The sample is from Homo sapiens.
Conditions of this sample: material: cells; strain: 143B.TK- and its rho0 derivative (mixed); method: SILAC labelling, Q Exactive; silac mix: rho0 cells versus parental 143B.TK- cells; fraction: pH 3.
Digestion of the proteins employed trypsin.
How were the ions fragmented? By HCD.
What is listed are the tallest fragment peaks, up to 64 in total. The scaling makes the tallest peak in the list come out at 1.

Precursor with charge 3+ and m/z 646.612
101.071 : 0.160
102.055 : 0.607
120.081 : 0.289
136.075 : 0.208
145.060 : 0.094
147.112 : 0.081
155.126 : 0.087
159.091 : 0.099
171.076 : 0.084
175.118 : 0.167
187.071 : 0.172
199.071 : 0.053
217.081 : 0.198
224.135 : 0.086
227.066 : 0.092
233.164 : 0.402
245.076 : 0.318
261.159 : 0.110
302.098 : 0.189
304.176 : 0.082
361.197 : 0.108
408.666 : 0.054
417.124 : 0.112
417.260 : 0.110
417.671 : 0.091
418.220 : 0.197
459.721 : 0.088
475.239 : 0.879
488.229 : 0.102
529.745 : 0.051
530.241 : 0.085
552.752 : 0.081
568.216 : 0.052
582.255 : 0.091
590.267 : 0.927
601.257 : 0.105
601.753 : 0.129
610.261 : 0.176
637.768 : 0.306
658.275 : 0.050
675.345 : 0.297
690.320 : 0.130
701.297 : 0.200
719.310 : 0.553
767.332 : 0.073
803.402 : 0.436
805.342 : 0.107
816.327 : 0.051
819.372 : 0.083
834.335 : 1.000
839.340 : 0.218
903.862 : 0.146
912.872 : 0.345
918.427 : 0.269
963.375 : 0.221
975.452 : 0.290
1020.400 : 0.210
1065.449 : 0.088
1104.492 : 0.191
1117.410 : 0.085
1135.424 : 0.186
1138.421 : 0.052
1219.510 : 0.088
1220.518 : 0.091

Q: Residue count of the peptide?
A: The peptide is 16 residues long.

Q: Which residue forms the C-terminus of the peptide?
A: Arginine, symbol R.

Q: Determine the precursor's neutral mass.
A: 1936.814 Da. Working: subtract the proton mass 1.00728 from the m/z, then multiply by 3.

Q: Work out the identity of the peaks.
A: 834.335 [y7] | 590.267 [y5] | 475.239 [y4] | 102.055 [Imm-E] | 719.310 [y6] | 803.402 [b6] | 233.164 [a2] | 912.872 [y15 2+] | 245.076 [int(ED)] | 675.345 [b5] | 975.452 [b8] | 120.081 [Imm-F] | 918.427 [b7] | 963.375 [y8] | 839.340 [y14 2+] | 1020.400 [y9] | 701.297 [y6-H2O] | 217.081 [int(ED-CO)] | 418.220 [y3] | 1104.492 [b9] | 302.098 [int(N[Deamidated]GE)] | 1135.424 [y10] | 610.261 [b10 2+] | 187.071 [int(GE)] | 175.118 [y1] | 101.071 [Imm-Q] | 903.862 [y15-H2O 2+] | 601.753 [b10-NH3 2+] | 417.124 [int(N[Deamidated]GED)] | 261.159 [b2] | 417.260 [b3] | 361.197 [y2] | 601.257 [b10-H2O 2+] | 488.229 [b8 2+] | 159.091 [Imm-W] | 227.066 [int(ED-H2O)] | 1220.518 [b10 M+1] | 417.671 [y7 2+] | 1219.510 [b10] | 459.721 [b7 2+] | 1117.410 [y10-H2O] | 304.176 [int(FR)] | 552.752 [b9 2+] | 408.666 [y7-H2O 2+] | 568.216 [y10 2+] | 816.327 [y7-H2O]

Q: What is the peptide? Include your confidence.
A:
  IFREEQN[Deamidated]GEDEDGGWR | 99%